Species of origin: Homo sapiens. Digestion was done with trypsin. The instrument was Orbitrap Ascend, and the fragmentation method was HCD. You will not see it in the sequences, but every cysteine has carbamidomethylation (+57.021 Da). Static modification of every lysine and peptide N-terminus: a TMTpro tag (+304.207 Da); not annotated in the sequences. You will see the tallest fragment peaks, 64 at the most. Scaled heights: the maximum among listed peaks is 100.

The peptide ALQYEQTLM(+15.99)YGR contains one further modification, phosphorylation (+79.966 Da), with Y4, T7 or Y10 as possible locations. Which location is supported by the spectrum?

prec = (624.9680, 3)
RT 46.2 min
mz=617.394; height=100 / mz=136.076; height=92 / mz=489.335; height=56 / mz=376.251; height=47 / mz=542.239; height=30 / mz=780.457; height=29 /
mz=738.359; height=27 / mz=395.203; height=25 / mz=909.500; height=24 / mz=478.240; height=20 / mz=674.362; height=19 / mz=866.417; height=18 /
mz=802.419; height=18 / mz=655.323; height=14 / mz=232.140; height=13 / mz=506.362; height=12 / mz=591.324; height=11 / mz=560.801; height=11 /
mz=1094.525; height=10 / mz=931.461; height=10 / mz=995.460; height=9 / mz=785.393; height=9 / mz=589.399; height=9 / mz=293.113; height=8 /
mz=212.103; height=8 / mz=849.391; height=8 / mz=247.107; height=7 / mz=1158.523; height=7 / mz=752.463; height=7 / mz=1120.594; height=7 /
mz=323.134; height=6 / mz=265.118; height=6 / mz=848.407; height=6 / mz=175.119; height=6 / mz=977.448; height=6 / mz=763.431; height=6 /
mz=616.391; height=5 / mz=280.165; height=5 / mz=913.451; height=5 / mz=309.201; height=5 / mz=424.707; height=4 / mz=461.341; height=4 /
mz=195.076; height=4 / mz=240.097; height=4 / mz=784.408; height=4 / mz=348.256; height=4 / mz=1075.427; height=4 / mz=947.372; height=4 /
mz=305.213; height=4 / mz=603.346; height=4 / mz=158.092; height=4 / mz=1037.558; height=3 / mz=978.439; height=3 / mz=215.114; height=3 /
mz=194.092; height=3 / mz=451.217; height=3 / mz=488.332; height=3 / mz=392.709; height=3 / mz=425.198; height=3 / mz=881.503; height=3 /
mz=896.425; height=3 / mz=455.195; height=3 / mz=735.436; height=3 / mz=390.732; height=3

ion(s): b4 at 780.457, b5 at 909.500 and b6 at 1037.558 | fits: T7 | does not fit: Y4. The assignment to T7 agrees with y3 at 395.203, y4 at 542.239 and y5 at 655.323, while the assignment to Y10 does not. The modification is placed on T7, which gives ALQYEQT(+79.97)LM(+15.99)YGR.

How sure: very strong
Peak annotations: 175.119 y1 +R, 232.140 y2 +G, 395.203 y3 +Y, 542.239 y4 +M(+15.99), 655.323 y5 +L, 376.251 b1 +A, 489.335 b2 +L, 617.394 b3 +Q, 780.457 b4 +Y, 909.500 b5 +E, 1037.558 b6 +Q, 158.092 y1-NH3, 215.114 y2-NH3, 478.240 y4-CH4SO, 591.324 y5-CH4SO, 738.359 y6-H3PO4, 866.417 y7-H3PO4, 947.372 y7-NH3, 995.460 y8-H3PO4, 1075.427 y8-H2O, 1158.523 y9-H3PO4, 763.431 b4-NH3, 1120.594 b7-H3PO4, 348.256 a1, 461.341 a2, 589.399 a3, 752.463 a4, 881.503 a5, 265.118 internal YE-CO, 293.113 internal YE, 136.076 imm. Y, 305.213 tag ion